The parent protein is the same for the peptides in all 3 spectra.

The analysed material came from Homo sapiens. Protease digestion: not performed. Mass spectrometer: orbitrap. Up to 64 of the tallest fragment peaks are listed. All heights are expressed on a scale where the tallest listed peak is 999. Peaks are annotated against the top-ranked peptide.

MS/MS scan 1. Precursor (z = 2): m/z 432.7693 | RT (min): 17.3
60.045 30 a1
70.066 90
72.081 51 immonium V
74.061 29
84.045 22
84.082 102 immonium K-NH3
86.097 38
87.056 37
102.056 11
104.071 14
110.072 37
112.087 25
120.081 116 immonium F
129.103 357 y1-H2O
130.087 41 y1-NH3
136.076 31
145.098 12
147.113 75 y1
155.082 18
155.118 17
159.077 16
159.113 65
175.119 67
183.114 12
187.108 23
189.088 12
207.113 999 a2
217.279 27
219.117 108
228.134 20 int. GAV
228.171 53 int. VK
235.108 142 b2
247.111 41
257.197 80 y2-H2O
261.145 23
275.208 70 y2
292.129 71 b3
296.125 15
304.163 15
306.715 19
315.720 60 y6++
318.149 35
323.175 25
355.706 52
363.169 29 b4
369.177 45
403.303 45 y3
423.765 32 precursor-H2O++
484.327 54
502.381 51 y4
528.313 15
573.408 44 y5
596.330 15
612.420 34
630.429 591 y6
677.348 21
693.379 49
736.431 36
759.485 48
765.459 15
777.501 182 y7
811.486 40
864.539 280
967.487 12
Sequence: SFGAVKKK
Assignment confidence: firm
Other candidates: none in contention

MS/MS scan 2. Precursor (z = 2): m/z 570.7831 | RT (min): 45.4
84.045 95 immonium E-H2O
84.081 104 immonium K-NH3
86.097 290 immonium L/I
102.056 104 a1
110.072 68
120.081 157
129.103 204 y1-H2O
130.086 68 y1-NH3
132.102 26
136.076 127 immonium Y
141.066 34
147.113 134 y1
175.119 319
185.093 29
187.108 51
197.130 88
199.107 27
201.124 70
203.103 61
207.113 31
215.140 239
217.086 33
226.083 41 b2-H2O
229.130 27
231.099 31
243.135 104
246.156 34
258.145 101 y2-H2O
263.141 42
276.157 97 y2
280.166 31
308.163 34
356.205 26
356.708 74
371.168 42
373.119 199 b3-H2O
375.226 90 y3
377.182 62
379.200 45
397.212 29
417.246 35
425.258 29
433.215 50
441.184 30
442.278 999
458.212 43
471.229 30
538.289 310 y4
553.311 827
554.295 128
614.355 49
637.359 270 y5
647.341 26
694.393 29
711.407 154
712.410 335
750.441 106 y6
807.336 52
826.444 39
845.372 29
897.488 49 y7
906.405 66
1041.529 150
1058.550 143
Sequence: ENM(ox)IVYVEK
Assignment confidence: firm
Other candidates: none in contention

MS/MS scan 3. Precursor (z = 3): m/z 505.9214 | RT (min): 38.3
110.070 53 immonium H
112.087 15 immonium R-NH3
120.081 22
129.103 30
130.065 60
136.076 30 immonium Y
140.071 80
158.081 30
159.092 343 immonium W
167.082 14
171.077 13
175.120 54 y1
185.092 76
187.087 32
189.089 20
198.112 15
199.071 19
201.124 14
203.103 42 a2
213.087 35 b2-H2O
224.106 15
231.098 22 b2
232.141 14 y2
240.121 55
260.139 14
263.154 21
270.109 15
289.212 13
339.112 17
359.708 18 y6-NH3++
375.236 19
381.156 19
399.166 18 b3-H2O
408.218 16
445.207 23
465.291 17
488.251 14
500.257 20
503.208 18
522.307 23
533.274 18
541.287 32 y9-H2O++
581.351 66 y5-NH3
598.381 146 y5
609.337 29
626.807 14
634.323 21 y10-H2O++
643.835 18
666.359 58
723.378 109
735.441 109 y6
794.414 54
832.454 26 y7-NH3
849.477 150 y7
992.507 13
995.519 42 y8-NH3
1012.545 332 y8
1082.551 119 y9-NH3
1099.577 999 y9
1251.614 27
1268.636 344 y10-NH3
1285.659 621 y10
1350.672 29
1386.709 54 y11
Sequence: ETWSYNHPIRGR
Assignment confidence: firm
Other candidates: none in contention

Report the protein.
NAD kinase (NADK, O95544).

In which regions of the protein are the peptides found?
ETWSYNHPIRGR (30-41), ENMIVYVEK (132-140), SFGAVKKK (153-160).

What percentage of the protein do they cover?
covered=29; length=446 residues; coverage=7%